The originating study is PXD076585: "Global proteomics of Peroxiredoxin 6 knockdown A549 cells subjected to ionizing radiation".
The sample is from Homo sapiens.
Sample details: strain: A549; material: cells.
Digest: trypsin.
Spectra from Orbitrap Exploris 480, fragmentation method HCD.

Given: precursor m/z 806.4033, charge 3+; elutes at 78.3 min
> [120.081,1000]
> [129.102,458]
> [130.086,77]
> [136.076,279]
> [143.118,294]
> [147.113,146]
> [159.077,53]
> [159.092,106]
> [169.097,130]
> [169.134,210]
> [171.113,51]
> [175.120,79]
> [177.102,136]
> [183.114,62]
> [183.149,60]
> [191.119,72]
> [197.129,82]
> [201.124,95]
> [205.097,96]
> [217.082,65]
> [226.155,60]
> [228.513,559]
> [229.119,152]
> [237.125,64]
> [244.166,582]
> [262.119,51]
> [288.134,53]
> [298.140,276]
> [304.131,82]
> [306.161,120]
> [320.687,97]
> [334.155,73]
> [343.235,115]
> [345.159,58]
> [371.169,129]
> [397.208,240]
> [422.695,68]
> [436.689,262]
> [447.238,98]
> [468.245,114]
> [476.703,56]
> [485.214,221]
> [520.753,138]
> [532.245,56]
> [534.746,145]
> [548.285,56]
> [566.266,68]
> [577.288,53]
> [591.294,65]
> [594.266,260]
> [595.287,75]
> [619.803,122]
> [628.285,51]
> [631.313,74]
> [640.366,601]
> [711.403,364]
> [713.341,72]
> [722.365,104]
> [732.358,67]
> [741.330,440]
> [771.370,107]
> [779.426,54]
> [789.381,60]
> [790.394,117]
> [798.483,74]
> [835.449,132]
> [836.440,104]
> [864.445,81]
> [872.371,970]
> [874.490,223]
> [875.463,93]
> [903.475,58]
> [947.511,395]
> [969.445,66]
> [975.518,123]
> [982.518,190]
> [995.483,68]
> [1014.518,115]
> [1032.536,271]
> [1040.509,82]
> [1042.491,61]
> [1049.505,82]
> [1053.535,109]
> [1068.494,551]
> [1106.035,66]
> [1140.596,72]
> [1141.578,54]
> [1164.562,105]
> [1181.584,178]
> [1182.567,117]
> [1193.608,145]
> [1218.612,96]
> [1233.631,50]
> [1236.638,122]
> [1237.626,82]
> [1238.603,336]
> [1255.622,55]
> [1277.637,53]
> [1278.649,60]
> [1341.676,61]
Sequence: (cam)-LNDGHFMPVLGFGTYAPAEVPK, 60%; else LNDGH(cam)FMPVLGFGTYAPAEVPK, 20%; else LND(cam)GHFMPVLGFGTYAPAEVPK, 10%
The doubt is over which residue is modified.
Interpreted peaks (best match):
120.08 → imm F
129.10 → y1-H2O
130.09 → y1-NH3
136.08 → imm Y
143.12 → a1
147.11 → y1
159.08 → int. GT
169.10 → int. AP
169.13 → int. PV-CO
171.11 → b1
177.10 → int. GF-CO
197.13 → int. PV
201.12 → int. EV-CO
205.10 → int. GF
226.16 → y2-H2O
229.12 → int. EV
244.17 → y2
262.12 → int. GFG
298.14 → int. PAE
320.69 → y6²⁺
343.24 → y3
371.17 → b6²⁺
397.21 → int. PAEV
436.69 → b7²⁺
476.70 → b8-NH3²⁺
485.21 → b8²⁺
534.75 → b9²⁺
566.27 → a5
591.29 → b10²⁺
594.27 → b5
619.80 → b11²⁺
640.37 → y6
711.40 → y7
713.34 → b13-NH3²⁺
741.33 → b6
872.37 → b7
903.48 → y17-H2O²⁺
975.52 → y9
1014.52 → y10-H2O
1032.54 → y10
1068.49 → b9
1164.56 → b10-NH3
1181.58 → b10
1218.61 → y12-H2O
1236.64 → y12
1238.60 → b11